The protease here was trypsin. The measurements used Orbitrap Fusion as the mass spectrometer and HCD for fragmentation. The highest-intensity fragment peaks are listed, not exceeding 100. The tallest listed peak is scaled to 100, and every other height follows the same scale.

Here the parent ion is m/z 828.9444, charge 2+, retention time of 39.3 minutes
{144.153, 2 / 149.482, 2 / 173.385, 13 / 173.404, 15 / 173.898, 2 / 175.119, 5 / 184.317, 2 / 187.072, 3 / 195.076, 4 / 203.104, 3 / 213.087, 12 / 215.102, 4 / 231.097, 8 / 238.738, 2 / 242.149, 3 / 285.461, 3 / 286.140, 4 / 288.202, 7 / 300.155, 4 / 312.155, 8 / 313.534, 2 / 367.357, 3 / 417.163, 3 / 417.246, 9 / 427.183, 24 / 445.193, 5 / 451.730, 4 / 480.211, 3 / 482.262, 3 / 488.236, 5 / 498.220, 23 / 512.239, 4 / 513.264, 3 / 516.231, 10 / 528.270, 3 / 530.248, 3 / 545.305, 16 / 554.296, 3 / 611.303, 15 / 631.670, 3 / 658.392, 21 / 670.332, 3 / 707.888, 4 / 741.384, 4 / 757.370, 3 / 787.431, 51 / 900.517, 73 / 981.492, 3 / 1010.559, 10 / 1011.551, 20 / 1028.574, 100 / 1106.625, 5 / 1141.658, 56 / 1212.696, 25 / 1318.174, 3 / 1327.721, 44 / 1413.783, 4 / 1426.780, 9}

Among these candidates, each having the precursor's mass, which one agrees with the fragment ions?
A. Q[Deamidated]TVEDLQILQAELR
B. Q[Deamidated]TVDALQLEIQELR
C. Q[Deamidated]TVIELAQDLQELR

Choice B, Q[Deamidated]TVDALQLEIQELR. How many b and y ions does each candidate match? 6 for A, 16 for B and 8 for C.

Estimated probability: 0.99
Peak identities: 175.119 (y1); 187.072 (int DA); 203.104 (a2); 213.087 (b2-H2O); 215.102 (int VD); 231.097 (b2); 242.149 (int LQ); 286.140 (int VDA); 288.202 (y2); 300.155 (int DAL); 312.155 (b3-H2O); 417.246 (y3); 427.183 (b4-H2O); 445.193 (b4); 488.236 (a5); 498.220 (b5-H2O); 516.231 (b5); 545.305 (y4); 611.303 (b6-H2O); 658.392 (y5); 757.370 (b7); 787.431 (y6); 900.517 (y7); 981.492 (b9-H2O); 1010.559 (y8-H2O); 1011.551 (y8-NH3); 1028.574 (y8); 1141.658 (y9); 1212.696 (y10); 1327.721 (y11); 1426.780 (y12)